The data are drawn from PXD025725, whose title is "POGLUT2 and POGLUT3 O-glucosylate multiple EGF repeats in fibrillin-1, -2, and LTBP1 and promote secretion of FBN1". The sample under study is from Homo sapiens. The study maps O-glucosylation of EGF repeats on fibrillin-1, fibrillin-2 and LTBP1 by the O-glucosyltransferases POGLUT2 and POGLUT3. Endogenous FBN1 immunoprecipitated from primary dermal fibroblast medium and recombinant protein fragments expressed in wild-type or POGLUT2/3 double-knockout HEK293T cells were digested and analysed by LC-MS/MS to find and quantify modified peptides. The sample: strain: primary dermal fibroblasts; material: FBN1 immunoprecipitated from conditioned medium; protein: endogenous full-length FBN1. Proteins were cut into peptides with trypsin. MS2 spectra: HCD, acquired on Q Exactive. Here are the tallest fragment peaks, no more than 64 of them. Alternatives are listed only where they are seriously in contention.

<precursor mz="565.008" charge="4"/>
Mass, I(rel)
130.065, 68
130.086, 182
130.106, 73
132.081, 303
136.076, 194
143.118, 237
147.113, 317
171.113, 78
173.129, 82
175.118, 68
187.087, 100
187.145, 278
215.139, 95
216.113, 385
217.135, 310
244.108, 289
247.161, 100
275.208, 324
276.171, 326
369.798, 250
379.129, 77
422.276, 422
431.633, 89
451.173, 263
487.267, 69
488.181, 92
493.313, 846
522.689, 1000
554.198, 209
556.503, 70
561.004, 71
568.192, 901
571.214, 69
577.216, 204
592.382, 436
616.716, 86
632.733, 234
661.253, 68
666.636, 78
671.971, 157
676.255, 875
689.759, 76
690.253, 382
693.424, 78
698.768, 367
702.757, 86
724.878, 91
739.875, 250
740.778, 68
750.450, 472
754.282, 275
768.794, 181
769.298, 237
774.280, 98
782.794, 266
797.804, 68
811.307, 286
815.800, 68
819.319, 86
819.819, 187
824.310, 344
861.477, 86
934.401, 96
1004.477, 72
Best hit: GWGPHC[Carbamidomethyl]EIC[Carbamidomethyl]PFQGTVAFKK and a potassium ion in place of a proton (+37.956 Da), position not fixed by the fragments
Reliability: probable, 90%
Alternative assignments: -
Protein: Fibrillin-1 (FBN1, P35555)
Location: 2370-2388
Organism: Homo sapiens
Interpreted peaks:
- y1-NH3, 130.086
- int VA-CO, 143.118
- y1, 147.113
- int VA, 171.113
- a2, 216.113
- b2, 244.108
- y4++, 247.161
- y2, 275.208
- int FK, 276.171
- y3, 422.276
- b7++, 431.633
- b8++, 488.181
- y4, 493.313
- b9++, 568.192
- y5, 592.382
- b10++, 616.716
- y17+++, 671.971
- b11++, 690.253
- y6, 693.424
- y7, 750.450
- b12++, 754.282
- b13-NH3++, 774.280
- b13++, 782.794
- b14-H2O++, 824.310
- y8-NH3, 861.477